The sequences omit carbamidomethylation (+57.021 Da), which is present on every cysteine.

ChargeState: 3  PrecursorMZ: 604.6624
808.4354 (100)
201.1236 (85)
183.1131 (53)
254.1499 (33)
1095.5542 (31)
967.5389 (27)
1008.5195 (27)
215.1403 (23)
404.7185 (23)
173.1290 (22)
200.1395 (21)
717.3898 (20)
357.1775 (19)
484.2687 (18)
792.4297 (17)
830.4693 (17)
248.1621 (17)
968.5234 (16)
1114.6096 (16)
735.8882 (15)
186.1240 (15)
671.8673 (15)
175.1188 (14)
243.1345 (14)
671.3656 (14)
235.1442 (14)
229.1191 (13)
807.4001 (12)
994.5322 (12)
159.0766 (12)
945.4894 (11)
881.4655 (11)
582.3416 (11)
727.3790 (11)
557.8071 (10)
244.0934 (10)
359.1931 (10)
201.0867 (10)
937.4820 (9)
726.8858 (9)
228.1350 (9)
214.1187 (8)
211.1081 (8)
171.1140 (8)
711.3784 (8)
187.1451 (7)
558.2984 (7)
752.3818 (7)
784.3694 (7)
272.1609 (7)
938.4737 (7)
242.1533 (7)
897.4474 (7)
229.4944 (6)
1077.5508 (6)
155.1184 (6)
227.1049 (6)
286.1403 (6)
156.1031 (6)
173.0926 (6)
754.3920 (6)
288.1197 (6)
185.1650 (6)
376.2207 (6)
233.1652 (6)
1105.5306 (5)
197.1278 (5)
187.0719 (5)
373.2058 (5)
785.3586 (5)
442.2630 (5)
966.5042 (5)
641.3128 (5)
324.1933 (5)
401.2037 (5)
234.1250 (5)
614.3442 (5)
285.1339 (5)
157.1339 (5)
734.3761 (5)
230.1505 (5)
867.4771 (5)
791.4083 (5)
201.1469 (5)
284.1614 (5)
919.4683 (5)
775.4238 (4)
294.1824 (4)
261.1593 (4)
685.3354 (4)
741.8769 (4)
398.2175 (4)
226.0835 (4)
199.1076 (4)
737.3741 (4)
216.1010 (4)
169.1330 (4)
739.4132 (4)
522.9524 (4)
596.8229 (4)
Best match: EVLENIFHINNIQTK - confident
Modified residues: none
Calculated monoisotopic mass: 1810.9577 Da
Backbone bonds with an ion: 10 of 14
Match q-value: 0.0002
Observed mass: 1810.965 Da
Order not shown by the fragments: E1-V2, N10-I12, T14-K15
Peak assignments: 248.16 y2, 376.22 y3, 717.39 y6, 359.19 y6(2+), 830.47 y7, 967.54 y8, 484.27 y8(2+), 1114.61 y9, 557.81 y9(2+), 614.34 y10(2+), 671.37 y11(2+), 735.89 y12(2+), 792.43 y13(2+), 229.12 b2, 230.15 y2-H2O, 726.89 y12-H2O(2+), 727.38 y12-NH3(2+), 211.11 b2-H2O, 324.19 b3-H2O, 201.12 a2, 357.18 internal-LEN, 398.22 internal-IFH, 671.87 y11(2+)+i

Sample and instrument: Experimental condition: organism: Plasmodium falciparum; strain: NF54; extract: streptavidin pull-down of biotinylated proteins; method: nanoLC-MS/MS Orbitrap Exploris 480 DDA positive mode. The protease here was trypsin. Frag. method: HCD.